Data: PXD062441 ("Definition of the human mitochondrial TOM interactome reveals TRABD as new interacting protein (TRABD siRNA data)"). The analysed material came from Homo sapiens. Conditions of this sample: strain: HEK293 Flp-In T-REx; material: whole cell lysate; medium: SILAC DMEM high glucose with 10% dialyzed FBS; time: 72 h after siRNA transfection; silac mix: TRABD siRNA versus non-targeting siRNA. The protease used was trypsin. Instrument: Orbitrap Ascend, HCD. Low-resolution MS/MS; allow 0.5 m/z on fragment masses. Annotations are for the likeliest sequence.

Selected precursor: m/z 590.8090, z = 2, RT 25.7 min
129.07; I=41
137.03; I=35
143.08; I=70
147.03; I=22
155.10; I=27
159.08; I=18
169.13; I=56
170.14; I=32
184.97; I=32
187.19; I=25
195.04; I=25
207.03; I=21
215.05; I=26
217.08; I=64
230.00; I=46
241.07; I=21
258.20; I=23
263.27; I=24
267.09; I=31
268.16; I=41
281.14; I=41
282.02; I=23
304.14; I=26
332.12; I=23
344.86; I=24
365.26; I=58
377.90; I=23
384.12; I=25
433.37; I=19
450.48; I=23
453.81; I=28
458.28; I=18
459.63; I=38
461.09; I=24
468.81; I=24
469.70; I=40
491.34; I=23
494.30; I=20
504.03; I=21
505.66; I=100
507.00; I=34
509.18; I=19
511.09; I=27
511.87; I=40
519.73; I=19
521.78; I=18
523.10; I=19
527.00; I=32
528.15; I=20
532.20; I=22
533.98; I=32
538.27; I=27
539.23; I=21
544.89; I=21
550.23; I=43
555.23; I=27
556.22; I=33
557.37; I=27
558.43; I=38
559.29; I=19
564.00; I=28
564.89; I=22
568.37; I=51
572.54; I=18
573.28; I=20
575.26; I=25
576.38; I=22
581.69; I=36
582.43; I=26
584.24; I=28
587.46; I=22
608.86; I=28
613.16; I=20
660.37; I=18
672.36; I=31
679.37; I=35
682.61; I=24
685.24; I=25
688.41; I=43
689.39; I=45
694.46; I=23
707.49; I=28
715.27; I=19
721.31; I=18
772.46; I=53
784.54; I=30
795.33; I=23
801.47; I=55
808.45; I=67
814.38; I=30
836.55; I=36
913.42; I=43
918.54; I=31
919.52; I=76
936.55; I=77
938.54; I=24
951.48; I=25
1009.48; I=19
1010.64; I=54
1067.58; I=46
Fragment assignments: 155.10 -> y1, 268.16 -> y2, 365.26 -> y3, 550.23 -> y5, 679.37 -> y6, 808.45 -> y7, 936.55 -> y8, 468.81 -> y8++, 1067.58 -> y9, 688.41 -> b6, 913.42 -> b8, 1009.48 -> b9-NH3, 217.08 -> a2, 581.69 -> p-H2O++
Putative peptide: IMQEEGQPLK[+8.0142], 99%
Modifications: a heavy SILAC label on K10
Formula: C44[13C]6H85N11[15N]2O17S
Calculated mass: 1179.6049 Da
Precursor mass error: -1.2 ppm
Backbone bonds with an ion: 9 of 9
Source protein: PAT complex subunit CCDC47 (CCDC47, Q96A33)
Organism: Homo sapiens
Observed mass: 1179.603 Da